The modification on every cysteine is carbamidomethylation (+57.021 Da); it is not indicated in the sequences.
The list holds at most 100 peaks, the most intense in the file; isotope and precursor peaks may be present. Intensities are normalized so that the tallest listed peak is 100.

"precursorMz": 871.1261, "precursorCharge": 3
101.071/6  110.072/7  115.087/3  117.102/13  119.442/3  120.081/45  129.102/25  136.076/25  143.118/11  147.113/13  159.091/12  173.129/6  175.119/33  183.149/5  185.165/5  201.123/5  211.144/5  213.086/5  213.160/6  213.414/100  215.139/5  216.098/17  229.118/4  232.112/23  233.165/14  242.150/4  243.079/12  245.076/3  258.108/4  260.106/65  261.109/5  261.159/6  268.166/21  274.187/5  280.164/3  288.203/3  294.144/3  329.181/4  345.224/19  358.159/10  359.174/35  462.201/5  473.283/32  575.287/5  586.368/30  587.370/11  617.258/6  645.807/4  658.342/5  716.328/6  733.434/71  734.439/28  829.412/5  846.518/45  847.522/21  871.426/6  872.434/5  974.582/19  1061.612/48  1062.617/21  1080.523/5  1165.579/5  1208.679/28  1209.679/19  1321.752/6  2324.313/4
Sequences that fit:
* VCVIDEIGKM[+15.9949]ELFSQLFIQAVR (prob. 0.99)
Chemical formula: C117H191N29O34S2; Theoretical neutral mass: 2610.3550 Da; Matched intensity: 69%; Bonds covered: 15 of 21; Protein: Cancer-related nucleoside-triphosphatase (NTPCR, Q9BSD7); Species: Homo sapiens; Observed mass: 2610.356 Da; Residues the ladder does not order: V1-C2, I4-E6, G8-E11
Identified fragments:
733.434,y6
260.106,b2
1061.612,y9
120.081,imm(F)
846.518,y7
359.174,b3
175.119,y1
473.283,y4
586.368,y5
1208.679,y10
734.439,y6 M+1
232.112,a2
1062.617,y9 M+1
847.522,y7 M+1
974.582,y8
1209.679,y10 M+1
345.224,y3
216.098,internal SQ
233.165,internal LF-CO
587.370,y5 M+1
358.159,internal IDE
261.159,internal LF
1321.752,y11
213.160,internal VI
716.328,b6
101.071,imm(Q)
274.187,y2
261.109,b2 M+1
201.123,internal ID-CO
185.165,internal VI-CO
829.412,b7
462.201,internal GKM[+15.9949]E
329.181,internal SQL
229.118,internal ID
645.807,b11 2+
242.150,internal QL
245.076,internal DE

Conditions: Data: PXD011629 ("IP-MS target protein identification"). Experimental condition: material: SDS-PAGE gel band of immunoprecipitate; treatment: immunoprecipitation with monoclonal antibody; extract: antibody pull-down, in-gel digest. Digestion of the proteins employed trypsin. Precursor fragmentation: HCD.